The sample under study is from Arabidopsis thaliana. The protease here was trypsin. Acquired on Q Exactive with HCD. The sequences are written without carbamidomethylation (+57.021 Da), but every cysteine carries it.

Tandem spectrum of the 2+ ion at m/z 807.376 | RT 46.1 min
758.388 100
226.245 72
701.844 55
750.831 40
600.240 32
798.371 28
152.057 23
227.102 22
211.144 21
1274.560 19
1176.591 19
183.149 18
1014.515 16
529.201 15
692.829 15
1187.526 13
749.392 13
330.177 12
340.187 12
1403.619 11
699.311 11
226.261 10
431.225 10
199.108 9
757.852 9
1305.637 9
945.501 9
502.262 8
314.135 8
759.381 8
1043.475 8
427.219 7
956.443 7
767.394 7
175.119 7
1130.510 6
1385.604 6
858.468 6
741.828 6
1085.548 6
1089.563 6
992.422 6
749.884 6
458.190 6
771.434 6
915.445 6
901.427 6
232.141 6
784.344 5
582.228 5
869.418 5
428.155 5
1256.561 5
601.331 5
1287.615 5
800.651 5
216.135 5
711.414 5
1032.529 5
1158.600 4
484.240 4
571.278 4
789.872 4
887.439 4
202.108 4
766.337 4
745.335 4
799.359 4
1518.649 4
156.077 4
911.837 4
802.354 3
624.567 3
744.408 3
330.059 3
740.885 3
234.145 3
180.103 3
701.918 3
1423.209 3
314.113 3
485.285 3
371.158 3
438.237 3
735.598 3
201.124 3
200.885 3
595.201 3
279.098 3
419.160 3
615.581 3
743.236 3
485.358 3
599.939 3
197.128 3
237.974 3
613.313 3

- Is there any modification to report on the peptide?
  Yes. To report: phosphorylation on S15.

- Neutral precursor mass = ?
  M = (m/z − 1.00728) × 2 = 1612.737 Da.

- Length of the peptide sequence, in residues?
  A total of 16 residues.

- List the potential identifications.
  LPESGSSSGLVATNS(+79.97)K
Confidence: 99%

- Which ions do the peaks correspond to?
  183.149: a2 | 199.108: internal-PE-CO | 211.144: b2 | 216.135: y2-H3PO4 | 227.102: internal-PE | 314.113: y2 | 314.135: internal-PES | 330.177: y3-H3PO4 | 340.187: b3 | 371.158: internal-PESG | 427.219: b4 | 428.155: y3 | 431.225: y4-H3PO4 | 458.190: internal-PESGS | 484.240: b5 | 502.262: y5-H3PO4 | 529.201: y4 | 571.278: b6 | 582.228: y5-H2O | 600.240: y5 | 601.331: y6-H3PO4 | 699.311: y6 | 701.844: y15-H3PO4 2+ | 741.828: y15-H2O 2+ | 745.335: b8 | 750.831: y15 2+ | 758.388: precursor-H3PO4 2+ | 771.434: y8-H3PO4 | 784.344: b9-H2O | 798.371: precursor-H2O 2+ | 802.354: b9 | 858.468: y9-H3PO4 | 869.418: y8 | 915.445: b10 | 945.501: y10-H3PO4 | 956.443: y9 | 1014.515: b11 | 1032.529: y11-H3PO4 | 1043.475: y10 | 1085.548: b12 | 1089.563: y12-H3PO4 | 1130.510: y11 | 1176.591: y13-H3PO4 | 1187.526: y12 | 1256.561: y13-H2O | 1274.560: y13 | 1305.637: y14-H3PO4 | 1385.604: y14-H2O | 1403.619: y14

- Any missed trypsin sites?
  No, none.

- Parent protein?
  Varicose-related protein (VCR, Q9LTT9), residues 862 to 877; number of other genes with the same peptide: 3.